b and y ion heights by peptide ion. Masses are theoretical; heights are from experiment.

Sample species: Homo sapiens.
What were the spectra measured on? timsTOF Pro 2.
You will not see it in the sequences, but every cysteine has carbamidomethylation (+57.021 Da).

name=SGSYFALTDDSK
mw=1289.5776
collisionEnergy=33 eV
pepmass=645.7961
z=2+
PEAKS
    1059.499,17 = y9
    896.436,30 = y8
    749.368,71 = y7
    726.346,6 = b7
    678.330,100 = y6
    613.262,5 = b6
    565.246,56 = y5
    542.225,6 = b5
    464.199,50 = y4
    395.156,27 = b4
    349.172,22 = y3
    234.145,30 = y2
    232.093,19 = b3

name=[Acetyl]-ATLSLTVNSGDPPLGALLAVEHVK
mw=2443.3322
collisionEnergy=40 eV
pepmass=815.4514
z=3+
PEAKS
    1246.752,14 = y12
    1149.699,8 = y11
    1115.626,14 = y22²⁺
    1059.084,22 = y21²⁺
    1036.615,21 = y10
    1015.568,7 = y20²⁺
    979.594,11 = y9
    959.026,14 = y19²⁺
    929.494,9 = b9
    908.556,12 = y8
    908.502,19 = y18²⁺
    858.968,21 = y17²⁺
    801.946,26 = y16²⁺
    795.472,4 = y7
    758.430,13 = y15²⁺
    729.919,13 = y14²⁺
    682.388,8 = y6
    672.406,100 = y13²⁺
    629.350,20 = b6
    623.880,32 = y12²⁺
    611.351,5 = y5
    528.303,4 = b5
    518.811,14 = y10²⁺
    512.283,12 = y4
    454.782,13 = y8²⁺
    415.219,22 = b4
    398.240,21 = y7²⁺
    383.240,14 = y3
    328.187,47 = b3
    246.181,17 = y2
    215.103,18 = b2

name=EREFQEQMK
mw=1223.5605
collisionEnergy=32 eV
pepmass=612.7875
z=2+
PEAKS
    947.422,20 = b7
    819.363,36 = b6
    810.381,40 = y6
    690.321,71 = b5
    562.262,93 = b4
    535.254,100 = y4
    415.194,18 = b3
    286.151,64 = b2
    278.153,98 = y2

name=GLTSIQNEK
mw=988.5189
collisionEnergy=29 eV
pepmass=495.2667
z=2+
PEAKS
    819.421,41 = y7
    718.373,51 = y6
    631.341,33 = y5
    518.257,56 = y4
    390.198,100 = y3
    359.193,30 = b4
    276.155,18 = y2
    272.160,35 = b3

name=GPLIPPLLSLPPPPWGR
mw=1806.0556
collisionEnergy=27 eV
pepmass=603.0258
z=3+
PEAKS
    1006.547,20 = y9
    806.431,100 = y7
    713.914,78 = y13²⁺
    709.378,22 = y6
    612.325,22 = y5
    403.719,86 = y7²⁺
    381.250,45 = b4

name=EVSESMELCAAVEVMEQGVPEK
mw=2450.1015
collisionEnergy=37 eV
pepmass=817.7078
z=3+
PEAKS
    1145.551,8 = y10
    1016.508,10 = y9
    917.440,20 = y8
    792.308,15 = b7
    786.399,9 = y7
    657.357,6 = y6
    573.279,26 = y10²⁺
    532.225,17 = b5
    529.298,35 = y5
    472.277,68 = y4
    445.193,43 = b4
    373.208,100 = y3
    276.155,19 = y2
    229.118,28 = b2

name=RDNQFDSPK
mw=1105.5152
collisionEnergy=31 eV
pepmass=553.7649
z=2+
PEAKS
    960.417,9 = b8
    950.421,21 = y8
    863.364,13 = b7
    835.394,42 = y7
    776.332,100 = b6
    661.305,10 = b5
    593.293,21 = y5
    514.237,85 = b4
    446.225,37 = y4
    386.178,31 = b3
    331.198,72 = y3
    272.135,10 = b2
    244.166,46 = y2